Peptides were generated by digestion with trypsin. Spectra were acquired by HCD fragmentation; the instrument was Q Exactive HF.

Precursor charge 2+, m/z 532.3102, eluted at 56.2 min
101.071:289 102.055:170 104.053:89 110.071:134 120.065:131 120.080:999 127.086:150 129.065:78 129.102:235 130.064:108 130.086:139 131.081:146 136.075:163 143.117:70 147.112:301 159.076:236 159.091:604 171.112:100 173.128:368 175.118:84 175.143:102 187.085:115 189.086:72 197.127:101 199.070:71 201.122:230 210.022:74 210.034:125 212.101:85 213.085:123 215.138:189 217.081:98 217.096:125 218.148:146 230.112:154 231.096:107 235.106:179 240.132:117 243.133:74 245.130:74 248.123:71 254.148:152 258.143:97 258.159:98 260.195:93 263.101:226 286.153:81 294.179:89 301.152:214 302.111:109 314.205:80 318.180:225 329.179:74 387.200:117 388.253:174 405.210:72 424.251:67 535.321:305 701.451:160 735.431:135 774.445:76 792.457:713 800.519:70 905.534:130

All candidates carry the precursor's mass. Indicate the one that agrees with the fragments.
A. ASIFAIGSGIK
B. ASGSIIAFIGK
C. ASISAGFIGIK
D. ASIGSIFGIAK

Answer: D

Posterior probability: 99%
Fragment annotation: 120.080 immonium F, 129.102 y1-H2O+, 130.086 y1-NH3+, 131.081 a2+, 147.112 y1+, 159.076 b2+, 201.122 y2-NH3+, 218.148 y2+, 240.132 SIG-H2O internal, 254.148 b3-H2O+, 258.143 SIG internal, 314.205 y3-NH3+, 318.180 IFG internal, 329.179 b4+, 388.253 y4+, 405.210 GSIF internal, 535.321 y5+, 735.431 y7+, 774.445 y8-H2O+, 792.457 y8+, 905.534 y9+